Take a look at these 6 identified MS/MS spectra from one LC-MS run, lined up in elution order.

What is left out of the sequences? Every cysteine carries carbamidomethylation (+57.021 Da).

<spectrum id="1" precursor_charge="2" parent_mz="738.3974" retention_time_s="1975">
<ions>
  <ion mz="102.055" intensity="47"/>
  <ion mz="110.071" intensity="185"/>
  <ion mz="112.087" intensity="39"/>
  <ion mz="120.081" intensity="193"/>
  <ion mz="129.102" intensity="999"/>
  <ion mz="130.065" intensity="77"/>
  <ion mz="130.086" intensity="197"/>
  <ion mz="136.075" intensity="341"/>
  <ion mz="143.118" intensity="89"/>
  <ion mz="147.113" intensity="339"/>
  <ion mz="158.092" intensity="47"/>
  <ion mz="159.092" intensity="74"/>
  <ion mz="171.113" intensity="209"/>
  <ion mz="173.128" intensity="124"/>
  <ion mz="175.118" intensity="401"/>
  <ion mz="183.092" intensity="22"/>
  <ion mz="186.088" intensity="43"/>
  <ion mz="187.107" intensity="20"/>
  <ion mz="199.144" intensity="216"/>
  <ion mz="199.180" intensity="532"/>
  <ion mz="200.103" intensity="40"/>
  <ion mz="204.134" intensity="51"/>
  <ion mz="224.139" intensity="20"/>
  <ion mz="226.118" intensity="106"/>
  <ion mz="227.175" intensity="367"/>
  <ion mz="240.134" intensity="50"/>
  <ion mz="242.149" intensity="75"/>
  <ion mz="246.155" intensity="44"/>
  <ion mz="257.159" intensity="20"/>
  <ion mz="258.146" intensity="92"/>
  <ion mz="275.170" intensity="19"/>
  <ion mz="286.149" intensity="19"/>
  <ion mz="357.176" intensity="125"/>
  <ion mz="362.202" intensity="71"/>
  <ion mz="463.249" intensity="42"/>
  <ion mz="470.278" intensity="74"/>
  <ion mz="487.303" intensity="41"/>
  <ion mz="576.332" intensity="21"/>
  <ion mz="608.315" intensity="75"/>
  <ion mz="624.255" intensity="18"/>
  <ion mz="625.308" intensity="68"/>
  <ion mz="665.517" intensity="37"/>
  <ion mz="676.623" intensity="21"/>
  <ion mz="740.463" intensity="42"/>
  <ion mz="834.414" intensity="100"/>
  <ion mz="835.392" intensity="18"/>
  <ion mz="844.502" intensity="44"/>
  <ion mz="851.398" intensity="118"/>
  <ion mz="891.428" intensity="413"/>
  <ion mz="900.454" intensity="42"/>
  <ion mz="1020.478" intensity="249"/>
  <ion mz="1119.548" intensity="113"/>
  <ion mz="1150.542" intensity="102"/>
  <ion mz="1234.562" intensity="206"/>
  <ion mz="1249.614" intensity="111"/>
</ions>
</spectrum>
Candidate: LLVGNKCDLTSQK (99%)
Modifications: only the fixed ones; Matched intensity: 43%; Order not fixed by the main ion series: G4-K6, C7-D8
Marked peaks: 147.113 is y1, 275.170 is y2, 362.202 is y3, 463.249 is y4, 576.332 is y5, 851.398 is y7, 1150.542 is y10, 1249.614 is y11, 625.308 is y11++, 227.175 is b2, 900.454 is b8, 129.102 is y1-H2O, 130.086 is y1-NH3, 257.159 is y2-H2O, 258.146 is y2-NH3, 199.180 is a2

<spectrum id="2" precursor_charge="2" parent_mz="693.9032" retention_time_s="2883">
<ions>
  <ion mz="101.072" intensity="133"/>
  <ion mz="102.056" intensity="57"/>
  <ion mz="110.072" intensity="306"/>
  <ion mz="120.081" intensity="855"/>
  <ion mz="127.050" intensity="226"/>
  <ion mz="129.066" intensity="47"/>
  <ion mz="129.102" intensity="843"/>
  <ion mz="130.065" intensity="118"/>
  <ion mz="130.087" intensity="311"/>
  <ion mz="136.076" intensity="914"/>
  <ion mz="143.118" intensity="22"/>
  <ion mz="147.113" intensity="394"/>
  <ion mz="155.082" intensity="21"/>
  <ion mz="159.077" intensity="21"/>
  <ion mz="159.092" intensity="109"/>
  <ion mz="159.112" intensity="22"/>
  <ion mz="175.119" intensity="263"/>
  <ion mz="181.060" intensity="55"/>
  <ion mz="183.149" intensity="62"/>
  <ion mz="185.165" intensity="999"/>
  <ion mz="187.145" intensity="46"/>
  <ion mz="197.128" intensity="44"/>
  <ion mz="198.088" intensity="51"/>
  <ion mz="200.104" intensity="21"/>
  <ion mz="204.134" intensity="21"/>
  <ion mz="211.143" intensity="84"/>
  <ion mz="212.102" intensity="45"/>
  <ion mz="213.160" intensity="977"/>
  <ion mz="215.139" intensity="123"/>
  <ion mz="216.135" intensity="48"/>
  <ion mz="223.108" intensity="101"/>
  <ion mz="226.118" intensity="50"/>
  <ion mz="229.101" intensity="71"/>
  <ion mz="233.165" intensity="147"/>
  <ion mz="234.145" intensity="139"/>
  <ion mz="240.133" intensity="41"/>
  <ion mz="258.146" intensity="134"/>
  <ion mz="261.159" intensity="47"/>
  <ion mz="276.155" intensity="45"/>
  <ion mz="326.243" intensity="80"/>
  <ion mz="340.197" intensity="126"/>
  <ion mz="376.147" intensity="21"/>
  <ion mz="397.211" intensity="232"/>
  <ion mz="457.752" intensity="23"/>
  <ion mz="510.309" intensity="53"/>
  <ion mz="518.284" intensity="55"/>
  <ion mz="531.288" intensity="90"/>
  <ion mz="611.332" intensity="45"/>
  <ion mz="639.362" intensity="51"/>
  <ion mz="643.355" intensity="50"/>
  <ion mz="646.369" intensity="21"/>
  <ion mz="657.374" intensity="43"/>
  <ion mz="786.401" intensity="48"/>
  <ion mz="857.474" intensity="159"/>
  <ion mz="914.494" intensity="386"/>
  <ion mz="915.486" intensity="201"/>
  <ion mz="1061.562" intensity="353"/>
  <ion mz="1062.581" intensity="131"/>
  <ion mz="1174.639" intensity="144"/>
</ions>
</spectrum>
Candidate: IVIFGPNKLEEK (99%)
Modifications: none; Matched intensity: 61%; Order not fixed by the main ion series: I1-V2, P6-N7, L9-E10
Marked peaks: 147.113 is y1, 276.155 is y2, 518.284 is y4, 646.369 is y5, 857.474 is y7, 914.494 is y8, 457.752 is y8++, 1061.562 is y9, 531.288 is y9++, 1174.639 is y10, 213.160 is b2, 326.243 is b3, 129.102 is y1-H2O, 130.087 is y1-NH3, 258.146 is y2-H2O, 185.165 is a2, 155.082 is internal GP, 212.102 is internal PN, 233.165 is internal IF-CO, 261.159 is internal IF, 340.197 is internal PNK, 102.056 is imm(E), 120.081 is imm(F)

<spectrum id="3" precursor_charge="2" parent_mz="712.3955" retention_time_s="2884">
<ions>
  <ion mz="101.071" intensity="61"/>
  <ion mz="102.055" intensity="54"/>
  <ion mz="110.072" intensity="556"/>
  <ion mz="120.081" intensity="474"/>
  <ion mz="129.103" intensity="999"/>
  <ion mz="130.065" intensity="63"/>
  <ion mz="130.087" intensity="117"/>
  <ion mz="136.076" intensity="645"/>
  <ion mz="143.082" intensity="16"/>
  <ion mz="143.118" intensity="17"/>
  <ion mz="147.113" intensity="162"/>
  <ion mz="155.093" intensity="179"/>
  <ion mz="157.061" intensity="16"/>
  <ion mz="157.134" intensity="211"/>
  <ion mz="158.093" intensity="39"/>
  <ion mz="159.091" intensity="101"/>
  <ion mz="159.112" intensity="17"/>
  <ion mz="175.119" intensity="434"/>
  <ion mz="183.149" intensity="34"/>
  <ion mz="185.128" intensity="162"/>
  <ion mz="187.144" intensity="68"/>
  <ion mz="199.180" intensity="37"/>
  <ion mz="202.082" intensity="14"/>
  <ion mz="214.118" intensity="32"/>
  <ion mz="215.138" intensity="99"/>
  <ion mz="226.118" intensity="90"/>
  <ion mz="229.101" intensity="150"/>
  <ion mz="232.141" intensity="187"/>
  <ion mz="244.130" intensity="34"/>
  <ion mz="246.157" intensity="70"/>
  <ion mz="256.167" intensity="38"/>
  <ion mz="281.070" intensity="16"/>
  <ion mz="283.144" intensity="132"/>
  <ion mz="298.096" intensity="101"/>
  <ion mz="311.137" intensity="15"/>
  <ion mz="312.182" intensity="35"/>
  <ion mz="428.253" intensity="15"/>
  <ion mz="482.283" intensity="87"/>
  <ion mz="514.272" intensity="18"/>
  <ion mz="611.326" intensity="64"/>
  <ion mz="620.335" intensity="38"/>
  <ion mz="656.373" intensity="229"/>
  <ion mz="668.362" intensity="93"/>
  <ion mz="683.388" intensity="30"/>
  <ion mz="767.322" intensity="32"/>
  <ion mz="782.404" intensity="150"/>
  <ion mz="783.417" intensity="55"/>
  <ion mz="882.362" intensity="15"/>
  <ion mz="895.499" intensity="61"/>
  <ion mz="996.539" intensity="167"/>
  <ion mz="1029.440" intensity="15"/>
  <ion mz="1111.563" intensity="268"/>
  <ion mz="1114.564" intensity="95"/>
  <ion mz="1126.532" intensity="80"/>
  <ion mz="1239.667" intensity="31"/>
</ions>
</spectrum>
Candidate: ALKDTLNWAVHR (99%)
Modifications: none; Matched intensity: 36%; Order not fixed by the main ion series: A1-L2, A9-V10
Marked peaks: 175.119 is y1, 312.182 is y2, 482.283 is y4, 668.362 is y5, 782.404 is y6, 895.499 is y7, 996.539 is y8, 1111.563 is y9, 1239.667 is y10, 620.335 is y10++, 185.128 is b2, 428.253 is b4, 158.093 is y1-NH3, 611.326 is y10-H2O++, 157.134 is a2, 110.072 is imm(H), 159.091 is imm(W)

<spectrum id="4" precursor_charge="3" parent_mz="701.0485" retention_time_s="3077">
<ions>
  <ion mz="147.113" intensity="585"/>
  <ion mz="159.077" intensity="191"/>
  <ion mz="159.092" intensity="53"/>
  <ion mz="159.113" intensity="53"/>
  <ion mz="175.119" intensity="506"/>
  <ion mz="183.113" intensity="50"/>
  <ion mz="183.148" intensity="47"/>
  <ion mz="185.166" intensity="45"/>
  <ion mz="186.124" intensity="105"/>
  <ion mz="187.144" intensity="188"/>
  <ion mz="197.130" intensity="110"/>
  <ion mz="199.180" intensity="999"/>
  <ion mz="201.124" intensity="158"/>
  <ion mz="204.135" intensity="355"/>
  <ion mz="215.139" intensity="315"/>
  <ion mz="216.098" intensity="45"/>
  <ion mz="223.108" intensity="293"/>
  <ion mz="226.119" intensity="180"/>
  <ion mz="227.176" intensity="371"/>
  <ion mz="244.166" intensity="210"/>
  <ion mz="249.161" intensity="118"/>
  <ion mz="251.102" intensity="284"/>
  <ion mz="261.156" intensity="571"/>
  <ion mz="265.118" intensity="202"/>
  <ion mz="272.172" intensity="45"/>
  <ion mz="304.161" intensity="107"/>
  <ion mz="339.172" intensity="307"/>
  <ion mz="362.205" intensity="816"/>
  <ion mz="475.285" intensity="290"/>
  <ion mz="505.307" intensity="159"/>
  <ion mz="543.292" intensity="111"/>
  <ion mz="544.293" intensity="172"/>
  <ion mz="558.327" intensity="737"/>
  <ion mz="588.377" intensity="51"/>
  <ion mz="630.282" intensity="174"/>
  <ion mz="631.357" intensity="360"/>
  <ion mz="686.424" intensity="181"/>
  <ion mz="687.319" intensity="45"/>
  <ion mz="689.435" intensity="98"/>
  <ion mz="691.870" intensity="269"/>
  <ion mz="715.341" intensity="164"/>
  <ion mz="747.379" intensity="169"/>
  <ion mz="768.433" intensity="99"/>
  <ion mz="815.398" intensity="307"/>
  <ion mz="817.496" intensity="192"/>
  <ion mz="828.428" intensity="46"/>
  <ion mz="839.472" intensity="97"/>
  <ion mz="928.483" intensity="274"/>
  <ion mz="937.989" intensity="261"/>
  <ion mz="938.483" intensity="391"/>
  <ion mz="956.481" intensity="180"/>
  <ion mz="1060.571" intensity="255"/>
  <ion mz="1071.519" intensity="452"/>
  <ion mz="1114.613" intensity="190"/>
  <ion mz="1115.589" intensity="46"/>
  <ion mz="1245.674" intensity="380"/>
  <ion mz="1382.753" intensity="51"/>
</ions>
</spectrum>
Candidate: ILSYIEHGKNEGATLLTGGK (99%)
Modifications: none; Matched intensity: 56%; Order not fixed by the main ion series: S3-E6, G8-K9, N10-T14
Marked peaks: 147.113 is y1, 204.135 is y2, 261.156 is y3, 362.205 is y4, 475.285 is y5, 588.377 is y6, 1060.571 is y11, 1245.674 is y13, 1382.753 is y14, 691.870 is y14++, 937.989 is y18++, 227.176 is b2, 186.124 is y2-H2O, 747.379 is y15-H2O++, 199.180 is a2, 159.077 is internal TG, 183.113 is internal LS-H2O, 187.144 is internal TL-CO, 197.130 is internal TL-H2O, 201.124 is internal LS, 215.139 is internal TL, 216.098 is internal TGG, 223.108 is internal SY-CO, 251.102 is internal SY, 938.483 is y18++ 13C

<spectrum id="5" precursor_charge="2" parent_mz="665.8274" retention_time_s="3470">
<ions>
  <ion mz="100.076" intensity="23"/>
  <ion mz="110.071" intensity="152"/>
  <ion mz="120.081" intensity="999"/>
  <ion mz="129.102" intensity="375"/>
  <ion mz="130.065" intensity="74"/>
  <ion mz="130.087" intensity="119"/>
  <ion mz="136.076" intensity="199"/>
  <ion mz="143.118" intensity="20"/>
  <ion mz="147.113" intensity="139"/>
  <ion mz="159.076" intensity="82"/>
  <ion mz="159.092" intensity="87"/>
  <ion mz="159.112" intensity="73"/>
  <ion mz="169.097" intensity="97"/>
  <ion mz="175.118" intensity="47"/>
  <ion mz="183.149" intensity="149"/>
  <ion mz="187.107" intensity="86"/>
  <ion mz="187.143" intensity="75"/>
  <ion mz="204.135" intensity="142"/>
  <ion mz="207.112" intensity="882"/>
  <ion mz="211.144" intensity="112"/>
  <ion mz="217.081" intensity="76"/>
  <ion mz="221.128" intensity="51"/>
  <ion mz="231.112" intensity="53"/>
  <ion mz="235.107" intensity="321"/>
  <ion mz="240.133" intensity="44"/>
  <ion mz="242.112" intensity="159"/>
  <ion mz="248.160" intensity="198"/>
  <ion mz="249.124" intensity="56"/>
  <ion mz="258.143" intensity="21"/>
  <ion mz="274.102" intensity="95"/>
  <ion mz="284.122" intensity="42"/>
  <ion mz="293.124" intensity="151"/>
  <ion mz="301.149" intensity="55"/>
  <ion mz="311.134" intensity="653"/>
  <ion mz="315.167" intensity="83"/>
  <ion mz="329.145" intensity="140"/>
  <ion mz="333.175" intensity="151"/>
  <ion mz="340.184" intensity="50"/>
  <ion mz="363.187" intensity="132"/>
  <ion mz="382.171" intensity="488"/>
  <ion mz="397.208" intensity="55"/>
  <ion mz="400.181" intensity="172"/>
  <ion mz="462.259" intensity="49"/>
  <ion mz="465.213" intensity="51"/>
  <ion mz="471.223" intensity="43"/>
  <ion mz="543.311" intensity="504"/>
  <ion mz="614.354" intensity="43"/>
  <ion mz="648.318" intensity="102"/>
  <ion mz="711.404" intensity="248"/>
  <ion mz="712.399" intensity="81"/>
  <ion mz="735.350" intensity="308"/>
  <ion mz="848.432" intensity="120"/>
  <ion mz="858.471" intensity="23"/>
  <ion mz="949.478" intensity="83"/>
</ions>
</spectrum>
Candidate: SFFTISGEVDTK (99%)
Modifications: none; Matched intensity: 54%; Order not fixed by the main ion series: S1-F2, G7-E8
Marked peaks: 147.113 is y1, 248.160 is y2, 363.187 is y3, 462.259 is y4, 648.318 is y6, 735.350 is y7, 848.432 is y8, 949.478 is y9, 235.107 is b2, 382.171 is b3, 129.102 is y1-H2O, 130.087 is y1-NH3, 465.213 is b4-H2O, 207.112 is a2, 217.081 is internal DT, 221.128 is internal FT-CO, 231.112 is internal FT-H2O, 240.133 is internal ISG-H2O, 249.124 is internal FT, 258.143 is internal ISG, 274.102 is internal SGE, 120.081 is imm(F)

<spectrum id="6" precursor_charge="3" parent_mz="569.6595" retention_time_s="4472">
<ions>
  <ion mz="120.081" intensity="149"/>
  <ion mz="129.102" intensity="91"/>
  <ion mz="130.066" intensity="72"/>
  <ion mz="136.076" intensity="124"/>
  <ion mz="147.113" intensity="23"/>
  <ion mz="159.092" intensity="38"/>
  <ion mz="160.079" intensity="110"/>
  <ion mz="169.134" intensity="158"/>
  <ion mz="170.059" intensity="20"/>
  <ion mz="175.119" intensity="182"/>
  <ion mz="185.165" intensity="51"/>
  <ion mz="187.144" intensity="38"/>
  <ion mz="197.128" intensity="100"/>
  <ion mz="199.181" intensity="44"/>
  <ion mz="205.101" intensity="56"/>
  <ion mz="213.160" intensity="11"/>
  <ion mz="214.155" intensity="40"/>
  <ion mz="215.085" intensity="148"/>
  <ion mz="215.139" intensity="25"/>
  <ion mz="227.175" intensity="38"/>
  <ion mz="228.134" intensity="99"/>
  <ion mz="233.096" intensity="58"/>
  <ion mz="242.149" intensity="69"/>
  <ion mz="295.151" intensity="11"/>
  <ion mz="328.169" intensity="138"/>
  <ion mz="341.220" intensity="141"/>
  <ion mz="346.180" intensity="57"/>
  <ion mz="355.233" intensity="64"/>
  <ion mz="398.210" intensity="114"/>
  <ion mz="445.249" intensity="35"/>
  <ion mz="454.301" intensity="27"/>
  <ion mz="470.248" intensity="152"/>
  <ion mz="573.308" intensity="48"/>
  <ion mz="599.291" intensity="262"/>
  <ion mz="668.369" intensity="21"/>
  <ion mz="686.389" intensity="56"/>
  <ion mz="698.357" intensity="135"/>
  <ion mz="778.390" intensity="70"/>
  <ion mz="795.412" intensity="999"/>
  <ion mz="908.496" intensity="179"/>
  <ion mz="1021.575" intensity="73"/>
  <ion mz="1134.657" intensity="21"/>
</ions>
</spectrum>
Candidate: MTLVQLIIPVESAHR (99%)
Modifications: none; Matched intensity: 85%; Order not fixed by the main ion series: M1-T2, S12-H14
Marked peaks: 175.119 is y1, 470.248 is y4, 599.291 is y5, 698.357 is y6, 795.412 is y7, 398.210 is y7++, 908.496 is y8, 1021.575 is y9, 1134.657 is y10, 233.096 is b2, 346.180 is b3, 445.249 is b4, 573.308 is b5, 686.389 is b6, 295.151 is y2-NH3, 778.390 is y7-NH3, 215.085 is b2-H2O, 328.169 is b3-H2O, 205.101 is a2, 169.134 is internal PV-CO, 185.165 is internal LV-CO, 187.144 is internal TL-CO, 197.128 is internal PV, 199.181 is internal LI-CO, 213.160 is internal LV, 214.155 is internal QL-CO, 215.139 is internal TL, 227.175 is internal LI, 228.134 is internal VQ, 242.149 is internal QL, 341.220 is internal LVQ, 355.233 is internal QLI, 454.301 is internal LVQL

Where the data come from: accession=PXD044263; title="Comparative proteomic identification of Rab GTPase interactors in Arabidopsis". Sample from Arabidopsis thaliana. Recorded for this sample: strain: Col-0; material: roots; treatment: naphthyl acetic acid; dose: 5 µM; time: 3 days after treatment (17 days growth); medium: 0.3x Murashige and Skoog, 1% sucrose, liquid; extract: anti-GFP co-immunoprecipitation of crosslinked microsomes. Proteolysis was carried out with trypsin. What were the spectra measured on? Q Exactive.